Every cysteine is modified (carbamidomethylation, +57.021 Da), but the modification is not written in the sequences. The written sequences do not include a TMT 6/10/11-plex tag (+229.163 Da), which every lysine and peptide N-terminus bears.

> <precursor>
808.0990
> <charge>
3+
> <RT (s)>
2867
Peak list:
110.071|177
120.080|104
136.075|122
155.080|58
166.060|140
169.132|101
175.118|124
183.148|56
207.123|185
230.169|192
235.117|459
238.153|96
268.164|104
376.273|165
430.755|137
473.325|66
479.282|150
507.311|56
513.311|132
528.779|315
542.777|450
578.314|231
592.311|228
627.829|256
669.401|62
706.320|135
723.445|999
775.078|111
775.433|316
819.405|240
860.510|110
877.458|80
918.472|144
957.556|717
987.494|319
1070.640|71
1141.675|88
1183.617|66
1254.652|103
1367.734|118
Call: MEESLVS(+79.97)PVALPHPLPIQR, probability 99%
Modified residues: phosphorylation on S7
Theoretical neutral mass: 2421.2694 Da
Explained intensity: 66%
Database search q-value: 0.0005
Precursor neutral mass: 2421.275 Da
Peak labels:
immonium H 110.071
y1 175.118
internal PH-CO 207.123
whole tag 230.169
internal PH 235.117
internal PVA 268.164
y7++ 430.755
y8++ 479.282
y4 513.311
y12++ 669.401
b4 706.320
y6 723.445
precursor-H3PO4+++ 775.433
b5 819.405
y7 860.510
b6 918.472
y8 957.556
b7-H3PO4 987.494
y9 1070.640
y10 1141.675
b9-H3PO4 1183.617
b10-H3PO4 1254.652
b11-H3PO4 1367.734

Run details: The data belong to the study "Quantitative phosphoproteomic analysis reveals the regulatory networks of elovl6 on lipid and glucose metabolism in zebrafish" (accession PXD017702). The sample under study is from Danio rerio. The study asks how loss of the fatty acid elongase elovl6 rewires lipid and glucose metabolism in zebrafish liver. Livers of wild-type and elovl6 knockout fish (three fish pooled per sample, three samples per genotype) were analysed by transcriptomics, TMT proteomics and TMT phosphoproteomics. These runs are high-pH fractions of one TMT-labelled, phosphopeptide-enriched pool holding both genotypes. Experimental condition: material: liver; extract: IMAC phosphopeptide enrichment; tmt mix: wild type and elovl6 knockout livers. Digestion of the proteins employed trypsin. Instrument used: Q Exactive Plus. Fragmentation used: HCD.